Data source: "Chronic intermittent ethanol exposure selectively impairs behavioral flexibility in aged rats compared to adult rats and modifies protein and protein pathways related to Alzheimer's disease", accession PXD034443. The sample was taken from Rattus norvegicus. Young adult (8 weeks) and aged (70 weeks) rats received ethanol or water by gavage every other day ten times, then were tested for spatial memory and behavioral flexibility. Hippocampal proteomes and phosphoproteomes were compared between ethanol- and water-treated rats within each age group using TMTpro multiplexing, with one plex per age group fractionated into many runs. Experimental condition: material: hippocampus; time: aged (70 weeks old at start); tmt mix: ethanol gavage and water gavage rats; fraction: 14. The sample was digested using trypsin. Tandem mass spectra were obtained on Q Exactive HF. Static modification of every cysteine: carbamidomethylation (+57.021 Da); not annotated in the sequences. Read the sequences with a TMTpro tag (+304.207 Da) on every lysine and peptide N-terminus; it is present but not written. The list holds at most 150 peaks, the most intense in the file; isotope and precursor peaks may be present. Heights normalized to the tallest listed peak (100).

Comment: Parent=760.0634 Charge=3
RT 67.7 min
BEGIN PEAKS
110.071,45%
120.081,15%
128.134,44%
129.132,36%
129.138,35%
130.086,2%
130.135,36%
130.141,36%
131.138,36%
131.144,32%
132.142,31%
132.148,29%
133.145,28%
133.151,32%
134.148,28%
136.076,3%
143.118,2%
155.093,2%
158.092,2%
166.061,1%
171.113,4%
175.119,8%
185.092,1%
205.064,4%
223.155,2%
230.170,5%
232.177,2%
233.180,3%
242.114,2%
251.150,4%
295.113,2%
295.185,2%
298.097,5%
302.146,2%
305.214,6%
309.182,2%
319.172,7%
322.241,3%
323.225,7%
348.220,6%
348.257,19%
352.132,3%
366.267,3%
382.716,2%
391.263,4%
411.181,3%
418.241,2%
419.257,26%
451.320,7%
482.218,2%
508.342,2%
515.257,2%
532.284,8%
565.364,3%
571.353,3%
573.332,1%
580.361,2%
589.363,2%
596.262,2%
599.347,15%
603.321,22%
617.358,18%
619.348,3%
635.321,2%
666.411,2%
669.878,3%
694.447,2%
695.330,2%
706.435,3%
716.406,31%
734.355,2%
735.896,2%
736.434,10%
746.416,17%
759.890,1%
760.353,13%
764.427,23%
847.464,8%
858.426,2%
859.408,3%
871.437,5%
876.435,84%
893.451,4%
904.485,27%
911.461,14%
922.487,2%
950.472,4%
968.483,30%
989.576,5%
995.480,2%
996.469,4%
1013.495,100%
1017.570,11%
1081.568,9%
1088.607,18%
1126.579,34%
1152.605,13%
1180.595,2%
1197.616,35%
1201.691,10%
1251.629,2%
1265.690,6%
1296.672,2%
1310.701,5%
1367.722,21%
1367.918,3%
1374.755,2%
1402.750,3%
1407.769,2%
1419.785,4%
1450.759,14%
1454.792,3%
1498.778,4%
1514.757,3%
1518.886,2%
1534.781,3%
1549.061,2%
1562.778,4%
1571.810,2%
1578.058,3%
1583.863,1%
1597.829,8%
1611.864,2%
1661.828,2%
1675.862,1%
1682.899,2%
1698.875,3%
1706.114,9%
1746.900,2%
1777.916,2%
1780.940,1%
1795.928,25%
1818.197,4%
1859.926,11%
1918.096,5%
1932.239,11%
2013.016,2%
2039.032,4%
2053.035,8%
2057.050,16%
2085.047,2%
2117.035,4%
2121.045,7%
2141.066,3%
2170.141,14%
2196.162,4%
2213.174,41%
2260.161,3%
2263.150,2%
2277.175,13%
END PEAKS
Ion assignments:
110.071	imm(H)
120.081	imm(F)
128.134	tag reporter
129.132	tag reporter
129.138	tag reporter
130.135	tag reporter
130.141	tag reporter
131.138	tag reporter
131.144	tag reporter
132.142	tag reporter
132.148	tag reporter
133.145	tag reporter
133.151	tag reporter
134.148	tag reporter
143.118	int GL-CO
158.092	y1-NH3
171.113	int GL
175.119	y1
205.064	int M[Oxidation]G
223.155	int LH-CO
251.150	int LH
295.113	int FM[Oxidation]
298.097	int HC
302.146	y3-NH3
305.214	cleaved tag
319.172	y3
352.132	int FM[Oxidation]G
391.263	a1
411.181	int LHC
418.241	y4
419.257	b1
482.218	int ALHC
515.257	y5-NH3
532.284	y5
589.363	a3
599.347	b3-H2O
603.321	y6
617.358	b3
716.406	y7
736.434	a4
746.416	b4-H2O
764.427	b4
847.464	b5-CH4SO
858.426	y8-H2O
859.408	y8-NH3
876.435	y8
893.451	b5-H2O
904.485	b6-CH4SO
911.461	b5
950.472	b6-H2O
968.483	b6
995.480	y9-H2O
996.469	y9-NH3
1013.495	y9
1017.570	b7-CH4SO
1081.568	b7
1088.607	b8-CH4SO
1126.579	y10
1152.605	b8
1180.595	y11-NH3
1197.616	y11
1201.691	b9-CH4SO
1265.690	b9
1310.701	y12
1367.722	y13
1374.755	a10
1402.750	b10
1450.759	y14-CH4SO
1498.778	b11-CH4SO
1514.757	y14
1534.781	a11
1562.778	b11
1597.829	y15-CH4SO
1611.864	b12-CH4SO
1661.828	y15
1675.862	b12
1682.899	b13-CH4SO
1698.875	y16-CH4SO
1746.900	b13
1795.928	y17-CH4SO
1859.926	y17
Leading candidate: NPTFM[Oxidation]GLALHCIANVGSR
Confidence: 0.99
Chemical formula: C92[13C]7H161N27[15N]2O28S2
Matched intensity: 80%
Bonds covered: 15 of 17
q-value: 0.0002
Protein: AP-2 complex subunit alpha-2 (Ap2a2, P18484)
Species: Rattus norvegicus
Precursor neutral mass: 2277.168 Da
Order not shown by the fragments: P2-T3, G16-S17